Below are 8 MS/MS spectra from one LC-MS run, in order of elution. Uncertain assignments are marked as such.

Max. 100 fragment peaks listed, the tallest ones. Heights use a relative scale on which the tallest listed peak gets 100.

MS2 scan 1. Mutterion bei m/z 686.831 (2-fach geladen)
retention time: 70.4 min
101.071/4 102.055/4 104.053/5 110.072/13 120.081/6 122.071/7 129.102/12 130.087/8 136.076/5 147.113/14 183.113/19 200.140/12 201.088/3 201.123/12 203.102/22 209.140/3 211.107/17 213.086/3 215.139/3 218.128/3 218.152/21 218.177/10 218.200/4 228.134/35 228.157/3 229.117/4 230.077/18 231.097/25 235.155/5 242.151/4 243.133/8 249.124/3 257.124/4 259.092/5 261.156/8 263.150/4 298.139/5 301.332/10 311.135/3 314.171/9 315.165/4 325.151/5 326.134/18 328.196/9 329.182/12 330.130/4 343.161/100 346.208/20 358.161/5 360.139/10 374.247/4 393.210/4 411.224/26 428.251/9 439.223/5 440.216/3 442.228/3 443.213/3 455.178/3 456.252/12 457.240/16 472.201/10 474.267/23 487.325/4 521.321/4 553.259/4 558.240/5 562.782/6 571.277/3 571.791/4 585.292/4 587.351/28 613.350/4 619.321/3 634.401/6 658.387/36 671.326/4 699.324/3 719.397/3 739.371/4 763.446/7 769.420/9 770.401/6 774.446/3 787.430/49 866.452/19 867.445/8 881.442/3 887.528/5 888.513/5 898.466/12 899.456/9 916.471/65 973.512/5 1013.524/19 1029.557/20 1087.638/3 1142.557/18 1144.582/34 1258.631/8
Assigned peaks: y1 +K = 147.113, y2 +A = 218.152, y3 +R = 374.247, y4 +F = 521.321, y5 +I = 634.401, y6 +E = 763.446, y7 +C = 866.452, y8 +F = 1013.524, y9 +E = 1142.557, y9++ = 571.791, b2 +TE = 231.097, b3 +E = 360.139, y1-H2O = 129.102, y1-NH3 = 130.087, y2-H2O = 200.140, y2-NH3 = 201.123, y9-H2O++ = 562.782, b2-H2O = 213.086, a2 = 203.102, imm(E) = 102.055, imm(F) = 120.081
Possible peptides:
- TEEFCEIFRAK (99%)
Modified residues: none; Elemental formula: C61H93N15O19S; Calculated mass: 1371.6493 Da; Bond coverage: 9 of 10; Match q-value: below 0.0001; Neutral mass: 1371.647 Da; Residues whose order the peaks leave open: T1-E2
Likely interfering peptide: LNDLEEALQQAK [z=2] - b2 = 228.134, b3 = 343.161, y3 = 346.208, y4 = 474.267, b5 = 585.292, y5 = 587.351, y6 = 658.387, y7 = 787.430, y8 = 916.471, y9 = 1029.557, y10 = 1144.582, y11 = 1258.631

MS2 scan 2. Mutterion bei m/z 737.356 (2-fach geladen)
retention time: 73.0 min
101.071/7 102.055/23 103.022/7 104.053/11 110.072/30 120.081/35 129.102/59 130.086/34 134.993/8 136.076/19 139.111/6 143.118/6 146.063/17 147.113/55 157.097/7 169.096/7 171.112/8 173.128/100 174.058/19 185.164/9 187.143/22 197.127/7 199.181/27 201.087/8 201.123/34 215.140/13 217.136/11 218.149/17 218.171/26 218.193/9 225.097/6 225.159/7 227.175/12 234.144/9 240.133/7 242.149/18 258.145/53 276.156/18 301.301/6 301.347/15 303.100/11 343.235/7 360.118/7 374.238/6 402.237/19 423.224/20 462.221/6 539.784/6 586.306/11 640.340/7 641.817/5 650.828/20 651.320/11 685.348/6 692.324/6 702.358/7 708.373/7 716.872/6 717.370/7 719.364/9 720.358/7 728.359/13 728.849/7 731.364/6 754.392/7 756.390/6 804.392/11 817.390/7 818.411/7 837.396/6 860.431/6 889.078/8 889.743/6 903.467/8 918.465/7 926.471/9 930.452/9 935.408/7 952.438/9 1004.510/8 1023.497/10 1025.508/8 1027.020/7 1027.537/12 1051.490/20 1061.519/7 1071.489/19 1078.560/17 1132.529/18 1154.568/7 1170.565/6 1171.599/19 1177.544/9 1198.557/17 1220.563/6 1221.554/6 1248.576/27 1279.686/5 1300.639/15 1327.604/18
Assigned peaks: y1 +K = 147.113, y2 +E = 276.156, y3 +F = 423.224, y8 = 1027.537, y10 +GS = 1171.599, y10++ = 586.306, y11 +E = 1300.639, y11++ = 650.828, b1 +[+42.0106]-M = 174.058, b2 +E = 303.100, b3 +G = 360.118, b9 = 1051.490, b10 +F = 1198.557, b11 +E = 1327.604, y1-H2O = 129.102, y1-NH3 = 130.086, y2-H2O = 258.145, y10-NH3 = 1154.568, y11-H2O++ = 641.817, b8-NH3 = 935.408, a1 = 146.063, a9 = 1023.497, a10 = 1170.565, precursor-H2O++ = 728.359, precursor-NH3++ = 728.849, imm(E) = 102.055, imm(M) = 104.053, imm(F) = 120.081, imm(Y) = 136.076
Possible peptides:
- [+42.0106]-MEGSSYRVVFEK (99%)
Modified residues: acetylation on the N-terminus; Elemental formula: C65H100N16O21S; Calculated mass: 1472.6970 Da; Bond coverage: 7 of 11; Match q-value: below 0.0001; Neutral mass: 1472.697 Da; Residues whose order the peaks leave open: S5-V9

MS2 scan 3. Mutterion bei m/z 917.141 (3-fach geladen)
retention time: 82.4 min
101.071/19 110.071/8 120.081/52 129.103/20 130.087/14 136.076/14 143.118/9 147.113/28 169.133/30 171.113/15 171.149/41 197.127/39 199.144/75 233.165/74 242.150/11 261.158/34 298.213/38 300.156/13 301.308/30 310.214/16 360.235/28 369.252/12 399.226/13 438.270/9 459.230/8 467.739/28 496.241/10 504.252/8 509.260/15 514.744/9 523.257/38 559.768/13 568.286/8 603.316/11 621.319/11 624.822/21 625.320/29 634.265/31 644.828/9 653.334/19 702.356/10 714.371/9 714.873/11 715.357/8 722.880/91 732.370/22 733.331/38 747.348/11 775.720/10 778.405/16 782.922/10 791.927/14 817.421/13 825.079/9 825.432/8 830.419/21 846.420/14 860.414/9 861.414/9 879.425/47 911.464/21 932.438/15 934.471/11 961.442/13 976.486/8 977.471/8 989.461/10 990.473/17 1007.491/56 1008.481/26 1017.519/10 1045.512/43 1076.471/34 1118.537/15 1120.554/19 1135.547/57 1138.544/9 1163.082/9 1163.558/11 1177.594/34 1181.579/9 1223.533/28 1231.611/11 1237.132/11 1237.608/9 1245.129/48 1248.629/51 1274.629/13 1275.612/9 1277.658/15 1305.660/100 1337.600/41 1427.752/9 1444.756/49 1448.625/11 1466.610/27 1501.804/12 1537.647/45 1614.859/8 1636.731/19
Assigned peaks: y1 +K = 147.113, y3 +GR = 360.235, y5 +QD = 603.316, y6 +E = 732.370, y7 +F = 879.425, y9 +QQ = 1135.547, y9++ = 568.286, y10 +I = 1248.629, y10++ = 624.822, y12 +PV = 1444.756, y12++ = 722.880, y21++ = 1245.129, y21+++ = 830.419, b2 +FL = 261.158, b8 = 1007.491, b8++ = 504.252, b10 +LG = 1177.594, b11 +Q = 1305.660, b11++ = 653.334, b13 +PV = 1501.804, b14 +I = 1614.859, y1-H2O = 129.103, y1-NH3 = 130.087, y7-H2O = 861.414, y8-H2O = 989.461, y9-NH3 = 1118.537, y9-NH3++ = 559.768, y10-NH3 = 1231.611, y12-NH3 = 1427.752, y12-NH3++ = 714.371, y13-NH3++ = 778.405, b8-NH3 = 990.473, b11-NH3++ = 644.828, a2 = 233.165, a11 = 1277.658, precursor-NH3+++ = 911.464, internal-LG-CO = 143.118, internal-PV-CO = 169.133, internal-LG = 171.113, internal-PV = 197.127, internal-IQ = 242.150, internal-PVI = 310.214, internal-QPVI = 438.270, imm(Q) = 101.071, imm(F) = 120.081, imm(Y) = 136.076, y10++ M+1 = 625.320, y12-NH3++ M+1 = 714.873
Possible peptides:
- FLPYRDTNLGQPVIQQFEQDGRK (99%)
Modified residues: none; Elemental formula: C123H189N35O37; Calculated mass: 2748.3984 Da; Bond coverage: 11 of 22; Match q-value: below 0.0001; Neutral mass: 2748.401 Da; Residues whose order the peaks leave open: F1-L2, P3-N8, L9-G10, P12-V13, Q19-D20, G21-R22
Likely interfering peptide: VVVAENFDDIVNEEDK [z=2] - b2 = 199.144, b3 = 298.213, b4 = 369.252, y5 = 634.265, y6 = 733.331, y7 = 846.420, y8 = 961.442, y9 = 1076.471, y10 = 1223.533, y14 = 1636.731

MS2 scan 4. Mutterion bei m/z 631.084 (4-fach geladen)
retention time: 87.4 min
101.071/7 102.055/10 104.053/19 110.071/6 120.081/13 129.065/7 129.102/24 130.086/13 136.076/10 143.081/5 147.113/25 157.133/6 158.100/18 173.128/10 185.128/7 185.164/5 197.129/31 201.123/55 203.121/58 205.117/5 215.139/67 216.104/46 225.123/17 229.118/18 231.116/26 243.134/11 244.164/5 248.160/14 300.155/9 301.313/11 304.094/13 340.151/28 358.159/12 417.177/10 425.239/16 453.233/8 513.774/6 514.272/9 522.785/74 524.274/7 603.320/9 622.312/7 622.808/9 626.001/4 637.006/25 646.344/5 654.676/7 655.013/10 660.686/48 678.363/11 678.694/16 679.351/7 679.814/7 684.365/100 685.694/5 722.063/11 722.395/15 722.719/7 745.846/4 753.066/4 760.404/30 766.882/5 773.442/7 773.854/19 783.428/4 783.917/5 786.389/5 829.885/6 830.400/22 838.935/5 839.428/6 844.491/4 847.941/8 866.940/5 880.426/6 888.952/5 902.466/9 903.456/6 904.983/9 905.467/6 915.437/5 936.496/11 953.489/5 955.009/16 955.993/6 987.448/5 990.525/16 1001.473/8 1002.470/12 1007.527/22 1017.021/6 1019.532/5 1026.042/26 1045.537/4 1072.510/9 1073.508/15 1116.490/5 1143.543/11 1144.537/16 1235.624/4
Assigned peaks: y1 +K = 147.113, y2 +T = 248.160, y7 = 760.404, y9++ +QR = 522.785, y13++ = 783.428, y14++ +E = 847.941, y15+++ +L = 603.320, y16++ +T = 955.009, y16+++ = 637.006, y17++ +A = 990.525, y17+++ = 660.686, y18++ +A = 1026.042, y18+++ = 684.365, y19+++ +I = 722.063, b2 +EI = 243.134, b3 +D = 358.159, y1-H2O = 129.102, y1-NH3 = 130.086, y9-H2O++ = 513.774, y9-NH3++ = 514.272, y14-H2O++ = 838.935, y14-NH3++ = 839.428, b2-H2O = 225.123, b3-H2O = 340.151, b4-H2O = 453.233, b5-H2O = 524.274, a1 = 102.055, a2 = 215.139, internal-AA = 143.081, internal-IA-CO = 157.133, internal-IA = 185.128, internal-ID-CO = 201.123, internal-MV-CO = 203.121, internal-ID = 229.118, internal-MV = 231.116, internal-DIA = 300.155, imm(Q) = 101.071, imm(M) = 104.053, imm(H) = 110.071, y19+++ M+1 = 722.395
Possible peptides:
- EIDIAATLEHLRDQRPGMVQTK (99%)
Modified residues: none; Elemental formula: C107H181N33O35S; Calculated mass: 2520.3119 Da; Bond coverage: 12 of 21; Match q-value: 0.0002; Neutral mass: 2520.307 Da; Residues whose order the peaks leave open: E1-I2, H10-D13, Q14-R15, P16-Q20

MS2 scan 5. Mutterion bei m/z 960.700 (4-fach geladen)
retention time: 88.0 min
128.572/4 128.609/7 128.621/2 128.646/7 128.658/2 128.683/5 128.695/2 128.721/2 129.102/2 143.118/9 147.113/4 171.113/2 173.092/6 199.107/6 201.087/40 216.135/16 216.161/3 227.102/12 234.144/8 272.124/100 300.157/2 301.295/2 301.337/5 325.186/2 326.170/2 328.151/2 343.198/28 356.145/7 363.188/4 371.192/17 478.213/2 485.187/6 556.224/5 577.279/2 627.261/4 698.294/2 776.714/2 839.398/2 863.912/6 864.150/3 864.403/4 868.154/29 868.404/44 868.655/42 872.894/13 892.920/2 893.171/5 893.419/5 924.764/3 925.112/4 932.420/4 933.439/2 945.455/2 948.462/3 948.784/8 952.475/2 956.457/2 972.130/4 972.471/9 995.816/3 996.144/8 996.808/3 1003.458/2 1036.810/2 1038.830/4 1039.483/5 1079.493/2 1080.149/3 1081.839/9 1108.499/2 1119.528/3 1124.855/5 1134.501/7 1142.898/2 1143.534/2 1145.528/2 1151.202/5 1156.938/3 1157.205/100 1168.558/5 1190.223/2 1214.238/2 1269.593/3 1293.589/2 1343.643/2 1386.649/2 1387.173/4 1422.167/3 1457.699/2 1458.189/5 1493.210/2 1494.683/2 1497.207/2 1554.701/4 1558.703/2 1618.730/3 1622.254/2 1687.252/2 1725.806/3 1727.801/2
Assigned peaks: y1 +K = 147.113, y2 +S = 234.144, y3 +E = 363.188, y4 +D = 478.213, y5 +V = 577.279, y8 +PEE = 932.420, y9 +A = 1003.458, y10 +M = 1134.501, y16++ = 872.894, y24++ = 1293.589, y26++ +SV = 1386.649, y26+++ = 924.764, y27++ +A = 1422.167, y27+++ = 948.462, y28++ +A = 1457.699, y28+++ = 972.130, y29++ +A = 1493.210, y29+++ = 995.816, y30+++ +E = 1038.830, y31++ +E = 1622.254, y31+++ = 1081.839, y32+++ +E = 1124.855, y33+++ +P = 1157.205, y34+++ +V = 1190.223, y34++++ = 892.920, b2 +AE = 201.087, b3 +A = 272.124, b4 +V = 371.192, y1-H2O = 129.102, y2-H2O = 216.135, b30-NH3++ = 1494.683, a2 = 173.092, a4 = 343.198, precursor-NH3++++ = 956.457, internal-AV-CO = 143.118, internal-AV = 171.113, internal-PE-CO = 199.107, internal-PE = 227.102, internal-EAV = 300.157, internal-VPE = 326.170, internal-PEE = 356.145, internal-PEEE = 485.187, internal-PEEEA = 556.224, internal-PEEEAA = 627.261, y34++++ M+1 = 893.171, y34++++ M+2 = 893.419, y28+++ M+1 = 972.471, y29+++ M+1 = 996.144, y28++ M+1 = 1458.189
Possible peptides:
- AEAVPEEEAAASVATLERGVDNGRAPDMAPEEVDESK (99%)
Modified residues: none; Elemental formula: C158H255N45O64S; Calculated mass: 3838.7803 Da; Bond coverage: 20 of 36; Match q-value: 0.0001; Neutral mass: 3838.771 Da; Residues whose order the peaks leave open: A1-E2, S12-V13, A14-D21, N22-D27, P30-E32

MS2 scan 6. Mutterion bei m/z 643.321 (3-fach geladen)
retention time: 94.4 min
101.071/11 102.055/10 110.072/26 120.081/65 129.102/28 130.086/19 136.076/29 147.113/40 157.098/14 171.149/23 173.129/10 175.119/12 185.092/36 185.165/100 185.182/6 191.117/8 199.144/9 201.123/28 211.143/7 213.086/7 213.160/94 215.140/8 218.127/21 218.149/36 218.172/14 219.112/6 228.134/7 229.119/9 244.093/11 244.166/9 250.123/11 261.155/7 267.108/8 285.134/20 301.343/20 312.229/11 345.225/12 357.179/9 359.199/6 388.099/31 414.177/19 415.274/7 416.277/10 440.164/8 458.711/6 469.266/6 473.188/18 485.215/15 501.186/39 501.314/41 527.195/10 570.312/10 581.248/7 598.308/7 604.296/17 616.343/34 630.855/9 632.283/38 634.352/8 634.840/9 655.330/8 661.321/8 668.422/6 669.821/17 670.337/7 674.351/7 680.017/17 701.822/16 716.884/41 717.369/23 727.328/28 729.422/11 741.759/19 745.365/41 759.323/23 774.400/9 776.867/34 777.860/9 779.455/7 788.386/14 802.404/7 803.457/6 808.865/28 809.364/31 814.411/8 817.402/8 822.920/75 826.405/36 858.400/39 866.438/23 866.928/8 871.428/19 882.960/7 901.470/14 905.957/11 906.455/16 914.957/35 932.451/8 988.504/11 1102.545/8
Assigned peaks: y1 +K = 147.113, y2 +C = 250.123, y4 +SC = 440.164, y5 +S = 527.195, y10++ = 581.248, y12++ +QL = 701.822, y13++ +D = 759.323, y14++ +V = 808.865, y15++ +V = 858.400, b2 +VL = 213.160, b3 +V = 312.229, y1-H2O = 129.102, y1-NH3 = 130.086, y12-CH4SO++ = 669.821, y14-CH4SO++ = 776.867, y15-CH4SO++ = 826.405, b10-H2O++ = 570.312, a2 = 185.165, internal-DQL = 357.179, imm(Q) = 101.071, y14++ M+1 = 809.364
Possible peptides:
- VLVVDQLSM[+15.9949]RMLSSCCK (60%)
- VLVVDQLSMRM[+15.9949]LSSCCK (35%)
The site of the modification is ambiguous.
Neutral mass: 1926.941 Da
Likely interfering peptide: FHEAFIPSPDGDRDIFIDGVVAR [z=4] - y1 = 175.119, b2 = 285.134, y3 = 345.225, b3 = 414.177, b4 = 485.215, y5 = 501.314, y6 = 616.343, b5 = 632.283, y7 = 729.422, b6 = 745.365

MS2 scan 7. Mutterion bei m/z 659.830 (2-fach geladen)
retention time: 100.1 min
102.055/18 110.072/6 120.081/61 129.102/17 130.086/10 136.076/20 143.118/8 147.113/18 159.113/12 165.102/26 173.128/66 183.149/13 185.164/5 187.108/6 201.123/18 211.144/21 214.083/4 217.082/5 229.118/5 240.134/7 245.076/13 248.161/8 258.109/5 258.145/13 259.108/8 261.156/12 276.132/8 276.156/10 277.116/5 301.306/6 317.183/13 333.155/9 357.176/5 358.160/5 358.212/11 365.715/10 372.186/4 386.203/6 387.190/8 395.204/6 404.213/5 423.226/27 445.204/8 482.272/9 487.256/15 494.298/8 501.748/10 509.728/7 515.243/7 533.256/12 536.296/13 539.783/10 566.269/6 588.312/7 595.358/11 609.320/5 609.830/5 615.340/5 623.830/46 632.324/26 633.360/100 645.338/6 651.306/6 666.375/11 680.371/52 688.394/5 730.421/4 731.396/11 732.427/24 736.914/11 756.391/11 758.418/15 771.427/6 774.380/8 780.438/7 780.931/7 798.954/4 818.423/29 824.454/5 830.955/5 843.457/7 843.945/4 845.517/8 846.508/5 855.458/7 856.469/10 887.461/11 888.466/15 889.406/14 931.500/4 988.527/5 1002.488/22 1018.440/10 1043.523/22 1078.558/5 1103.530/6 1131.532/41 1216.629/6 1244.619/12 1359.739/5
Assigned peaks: y1 +K = 147.113, y2 +T = 248.161, y4 +FV = 494.298, y5 +D = 609.320, y6 +F = 756.391, y7 +V = 855.458, y9 +GM = 1043.523, b2 +FQ = 276.132, b3 +G = 333.155, y1-H2O = 129.102, y1-NH3 = 130.086, b2-NH3 = 259.108, imm(F) = 120.081
Possible peptides:
- FQGMVFDFVTK (90%)
Modified residues: none; Elemental formula: C63H91N13O16S; Calculated mass: 1317.6427 Da; Bond coverage: 8 of 10; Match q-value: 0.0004; Neutral mass: 1317.645 Da; Residues whose order the peaks leave open: F1-Q2, F8-V9

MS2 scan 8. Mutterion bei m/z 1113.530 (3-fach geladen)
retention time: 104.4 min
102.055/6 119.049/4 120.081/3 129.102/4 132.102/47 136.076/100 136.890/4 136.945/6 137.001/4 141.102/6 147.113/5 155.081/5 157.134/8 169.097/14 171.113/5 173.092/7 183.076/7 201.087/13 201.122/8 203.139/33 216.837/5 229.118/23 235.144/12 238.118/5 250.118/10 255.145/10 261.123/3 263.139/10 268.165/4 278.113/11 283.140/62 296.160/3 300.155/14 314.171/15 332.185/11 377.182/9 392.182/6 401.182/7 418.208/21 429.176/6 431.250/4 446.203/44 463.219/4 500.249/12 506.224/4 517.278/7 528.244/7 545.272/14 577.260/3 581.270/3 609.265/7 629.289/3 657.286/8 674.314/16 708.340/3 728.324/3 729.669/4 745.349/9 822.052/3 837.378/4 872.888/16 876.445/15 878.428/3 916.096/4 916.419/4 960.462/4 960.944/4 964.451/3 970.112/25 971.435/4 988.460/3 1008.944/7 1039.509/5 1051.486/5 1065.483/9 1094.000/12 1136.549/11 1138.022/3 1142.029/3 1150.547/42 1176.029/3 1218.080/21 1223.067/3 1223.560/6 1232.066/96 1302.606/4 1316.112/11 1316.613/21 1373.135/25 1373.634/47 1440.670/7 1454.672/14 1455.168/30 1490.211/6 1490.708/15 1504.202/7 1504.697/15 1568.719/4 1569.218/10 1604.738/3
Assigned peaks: y1 +I = 132.102, y2 +A = 203.139, y3 +E = 332.185, y4 +V = 431.250, y8 = 876.445, y9 +Y = 1039.509, b2 +LG = 171.113, b3 +E = 300.155, b15++ = 872.888, b18++ +SGQ = 1008.944, b19++ +L = 1065.483, b20++ +G = 1094.000, b21++ +L = 1150.547, b22++ +Y = 1232.066, b24++ +PA = 1316.112, b25++ +N = 1373.135, b26++ +Y = 1454.672, b27++ +V = 1504.202, b28++ +E = 1568.719, y3-H2O = 314.171, y29-NH3++ = 1604.738, b21-NH3++ = 1142.029, b22-H2O++ = 1223.067, b22-NH3++ = 1223.560, internal-PA-CO = 141.102, internal-PA = 169.097, internal-EA-CO = 173.092, internal-EA-H2O = 183.076, internal-EA = 201.087, internal-LD-CO = 201.122, internal-LD = 229.118, internal-YV-CO = 235.144, internal-NY-CO = 250.118, internal-YP = 261.123, internal-YV = 263.139, internal-NY = 278.113, internal-PAN = 283.140, internal-NYV = 377.182, internal-YVE = 392.182, internal-YPAN = 446.203, internal-YVEA = 463.219, internal-NYVE = 506.224, internal-PANYV = 545.272, internal-PANYVE = 674.314, imm(E) = 102.055, imm(Y) = 136.076, b24++ M+1 = 1316.613, b25++ M+1 = 1373.634, b26++ M+1 = 1455.168, b27++ M+1 = 1504.697, b28++ M+1 = 1569.218
Possible peptides:
- LGEEDEQGWCRGRLDSGQLGLYPANYVEAI (99%)
Modified residues: none; Elemental formula: C145H220N40O49S; Calculated mass: 3337.5674 Da; Bond coverage: 14 of 29; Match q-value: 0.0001; Neutral mass: 3337.568 Da; Residues whose order the peaks leave open: L1-G2, E4-D15, S16-Q18, P23-A24

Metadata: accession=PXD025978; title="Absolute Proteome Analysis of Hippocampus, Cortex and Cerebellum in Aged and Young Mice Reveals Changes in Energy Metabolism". Species of origin: Mus musculus. Experimental condition: strain: C57BL/10J; extract: SDS lysate, MED FASP LysC and trypsin digest. The peptides come from proteins digested with trypsin. Instrument = Q Exactive HF; fragmentation = HCD.